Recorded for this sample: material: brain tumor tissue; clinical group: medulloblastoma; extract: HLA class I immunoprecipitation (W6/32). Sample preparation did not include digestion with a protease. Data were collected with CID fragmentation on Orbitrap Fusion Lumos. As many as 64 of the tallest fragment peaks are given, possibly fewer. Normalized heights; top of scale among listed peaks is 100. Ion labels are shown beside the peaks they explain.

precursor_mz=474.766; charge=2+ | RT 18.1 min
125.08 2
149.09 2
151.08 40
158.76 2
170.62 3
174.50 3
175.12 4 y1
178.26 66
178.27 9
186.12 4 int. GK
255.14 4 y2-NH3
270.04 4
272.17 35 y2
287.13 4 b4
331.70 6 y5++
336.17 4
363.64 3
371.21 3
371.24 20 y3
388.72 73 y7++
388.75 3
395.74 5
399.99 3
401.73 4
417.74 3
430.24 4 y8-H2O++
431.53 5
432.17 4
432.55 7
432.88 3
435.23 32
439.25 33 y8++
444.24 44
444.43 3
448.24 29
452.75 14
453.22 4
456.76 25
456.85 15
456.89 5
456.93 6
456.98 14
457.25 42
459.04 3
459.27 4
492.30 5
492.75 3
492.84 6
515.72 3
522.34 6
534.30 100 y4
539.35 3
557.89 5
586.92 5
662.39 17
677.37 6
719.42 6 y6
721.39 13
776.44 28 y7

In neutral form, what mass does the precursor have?
947.517 Da = 2 × (m/z − 1.00728).

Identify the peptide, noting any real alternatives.
ATGGKYVPR
Confidence: firm

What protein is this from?
Tubulin beta-4B chain (TUBB4B, P68371), residues 54 to 62 (other genes whose proteins hold it: 1).

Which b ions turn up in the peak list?
b4.

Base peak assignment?
m/z 534.30 corresponds to y4, i.e. the last 4 residues (YVPR), charge 1+.